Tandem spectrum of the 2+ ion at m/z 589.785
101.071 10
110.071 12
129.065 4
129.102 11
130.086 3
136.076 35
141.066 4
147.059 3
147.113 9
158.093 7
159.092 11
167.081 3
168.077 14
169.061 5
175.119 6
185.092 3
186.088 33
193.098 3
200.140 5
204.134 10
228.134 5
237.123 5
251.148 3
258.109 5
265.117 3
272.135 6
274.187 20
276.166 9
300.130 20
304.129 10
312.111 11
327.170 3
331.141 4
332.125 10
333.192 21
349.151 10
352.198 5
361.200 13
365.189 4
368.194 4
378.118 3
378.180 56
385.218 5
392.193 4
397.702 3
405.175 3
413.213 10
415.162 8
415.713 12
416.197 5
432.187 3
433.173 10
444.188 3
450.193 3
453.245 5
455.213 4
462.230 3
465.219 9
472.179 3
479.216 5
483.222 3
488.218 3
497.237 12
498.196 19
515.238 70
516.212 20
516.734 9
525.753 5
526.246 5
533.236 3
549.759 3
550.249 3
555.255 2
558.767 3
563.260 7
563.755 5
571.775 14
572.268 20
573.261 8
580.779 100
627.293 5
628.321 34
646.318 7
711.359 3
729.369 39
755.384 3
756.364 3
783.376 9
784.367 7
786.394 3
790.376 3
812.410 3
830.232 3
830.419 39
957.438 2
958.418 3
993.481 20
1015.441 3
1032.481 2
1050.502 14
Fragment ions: y1 +K = 147.113, y2 +G = 204.134, y3 +C(pam) = 378.180, y4 +H = 515.238, y5 +I = 628.321, y6 +T = 729.369, y6^2 = 365.189, y7 +T = 830.419, y7^2 = 415.713, y8 +Y = 993.481, y8^2 = 497.237, y9 +G = 1050.502, y9^2 = 525.753, b2 +QG = 186.088, b3 +Y = 349.151, b4 +T = 450.193, b8^2 = 488.218, b9^2 +G = 516.734, y1-H2O = 129.102, y1-NH3 = 130.086, y6-H2O = 711.359, y7-H2O = 812.410, y9-H2O = 1032.481, b2-H2O = 168.077, b2-NH3 = 169.061, b3-H2O = 331.141, b3-NH3 = 332.125, b4-H2O = 432.187, b4-NH3 = 433.173, b5-H2O = 533.236, b6-H2O = 646.318, b7-H2O = 783.376, b7-NH3 = 784.367, b7-H2O^2 = 392.193, b8-NH3 = 958.418, b8-H2O^2 = 479.216, b9-NH3 = 1015.441, a1 = 101.071, a2 = 158.093, precursor-H2O^2 = 580.779, internal YT-CO = 237.123, internal IH = 251.148, internal YT = 265.117, internal HC(pam) = 312.111, internal TIH = 352.198, internal TTIH = 453.245, internal TIHC(pam) = 526.246, imm. H = 110.071, imm. Y = 136.076
Proposed sequence: QGYTTIHC(pam)GK
Confidence: 0.90
Modified residues: propionamide on C8; Molecular formula: C50H79N15O16S; Matched intensity: 67%; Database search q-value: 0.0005; Source protein: Sulfatase (Amuc_1755, B2UML7); Protein positions: 185-194; Taxon: Akkermansia muciniphila; Order not shown by the fragments: none

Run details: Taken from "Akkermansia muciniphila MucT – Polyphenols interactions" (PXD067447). Derived from Akkermansia muciniphila ATCC BAA-835. The study examines how the gut bacterium Akkermansia muciniphila MucT adapts at the proteome level to dietary proanthocyanidins, with attention to iron acquisition and xenosiderophore uptake. Cultures were grown in basal medium with cranberry PACs, grape skin PACs, urolithin A or a vehicle control, in triplicate, and harvested after 12 and 21 hours. Sample details: strain: MucT (ATCC BAA-835); material: cells; medium: basal medium; treatment: vehicle control; time: 12 h. The peptides come from proteins digested with trypsin. The instrument in this experiment was Orbitrap Exploris 480; ions were fragmented by HCD.